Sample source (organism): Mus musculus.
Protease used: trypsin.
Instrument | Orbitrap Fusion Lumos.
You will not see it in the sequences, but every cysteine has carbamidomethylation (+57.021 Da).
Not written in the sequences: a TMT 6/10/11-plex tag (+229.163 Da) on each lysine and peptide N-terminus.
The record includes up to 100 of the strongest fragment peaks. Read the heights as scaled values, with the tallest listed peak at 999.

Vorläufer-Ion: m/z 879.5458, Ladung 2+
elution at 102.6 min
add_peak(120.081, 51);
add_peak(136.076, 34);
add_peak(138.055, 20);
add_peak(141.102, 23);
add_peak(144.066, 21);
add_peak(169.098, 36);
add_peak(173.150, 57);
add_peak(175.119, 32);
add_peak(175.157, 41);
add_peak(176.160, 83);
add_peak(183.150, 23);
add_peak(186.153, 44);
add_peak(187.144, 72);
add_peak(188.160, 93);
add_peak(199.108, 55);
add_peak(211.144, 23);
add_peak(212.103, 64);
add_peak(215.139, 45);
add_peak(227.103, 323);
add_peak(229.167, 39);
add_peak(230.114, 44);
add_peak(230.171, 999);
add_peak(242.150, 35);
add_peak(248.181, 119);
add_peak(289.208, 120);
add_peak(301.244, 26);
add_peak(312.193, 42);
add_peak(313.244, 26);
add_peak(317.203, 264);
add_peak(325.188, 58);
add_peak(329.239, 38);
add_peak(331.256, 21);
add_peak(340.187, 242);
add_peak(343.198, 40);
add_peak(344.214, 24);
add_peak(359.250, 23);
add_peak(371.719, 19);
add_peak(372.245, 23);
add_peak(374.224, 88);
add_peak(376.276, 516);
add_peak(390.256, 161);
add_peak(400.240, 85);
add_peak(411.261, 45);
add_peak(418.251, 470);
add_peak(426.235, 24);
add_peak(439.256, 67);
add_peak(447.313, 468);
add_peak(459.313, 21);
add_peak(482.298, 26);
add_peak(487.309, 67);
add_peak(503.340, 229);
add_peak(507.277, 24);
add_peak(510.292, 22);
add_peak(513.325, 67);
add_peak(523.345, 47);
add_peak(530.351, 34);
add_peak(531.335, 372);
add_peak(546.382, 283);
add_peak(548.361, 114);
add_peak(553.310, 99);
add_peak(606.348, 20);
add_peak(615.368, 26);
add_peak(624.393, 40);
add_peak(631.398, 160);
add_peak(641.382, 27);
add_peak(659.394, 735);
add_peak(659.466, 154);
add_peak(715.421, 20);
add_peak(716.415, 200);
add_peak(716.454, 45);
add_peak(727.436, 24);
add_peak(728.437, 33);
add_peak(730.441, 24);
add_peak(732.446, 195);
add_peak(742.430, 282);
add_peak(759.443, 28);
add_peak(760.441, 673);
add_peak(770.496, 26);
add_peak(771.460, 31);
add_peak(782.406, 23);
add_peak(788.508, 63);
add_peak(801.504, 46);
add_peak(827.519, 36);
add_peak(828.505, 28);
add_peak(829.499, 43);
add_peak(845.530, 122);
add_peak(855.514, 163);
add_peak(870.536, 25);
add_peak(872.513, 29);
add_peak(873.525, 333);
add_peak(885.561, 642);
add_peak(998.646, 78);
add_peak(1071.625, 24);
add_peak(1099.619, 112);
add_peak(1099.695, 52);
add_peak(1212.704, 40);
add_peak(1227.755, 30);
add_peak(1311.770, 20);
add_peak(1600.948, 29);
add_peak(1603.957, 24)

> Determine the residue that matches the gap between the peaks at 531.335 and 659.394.
It works out to 128.059, which fits glutamine (Q) (residue mass 128.059).

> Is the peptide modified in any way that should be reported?
No modification to report.

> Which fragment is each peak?
376.276: y1 | 447.313: y2 | 546.382: y3 | 659.466: y4 | 788.508: y5 | 885.561: y6 | 998.646: y7 | 1099.695: y8 | 1227.755: y9 | 317.203: b1 | 418.251: b2 | 531.335: b3 | 659.394: b4 | 760.441: b5 | 873.525: b6 | 1099.619: b8 | 1212.704: b9 | 1311.770: b10 | 359.250: y1-NH3 | 770.496: y5-H2O | 400.240: b2-H2O | 513.325: b3-H2O | 641.382: b4-H2O | 742.430: b5-H2O | 855.514: b6-H2O | 289.208: a1 | 390.256: a2 | 503.340: a3 | 631.398: a4 | 732.446: a5 | 845.530: a6 | 1071.625: a8 | 870.536: precursor-H2O^2+ | 183.150: LP-CO internal | 187.144: TL-CO internal | 199.108: PE-CO internal | 211.144: LP internal | 212.103: QT-H2O internal | 215.139: TL internal | 227.103: PE internal | 230.114: QT internal | 242.150: LQ internal | 312.193: TLP internal | 325.188: TLQ-H2O internal | 340.187: LPE internal | 343.198: TLQ internal | 439.256: PEIV internal | 510.292: PEIVA internal | 230.171: cleaved tag

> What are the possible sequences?
STLQTLPEIVAK (very strong)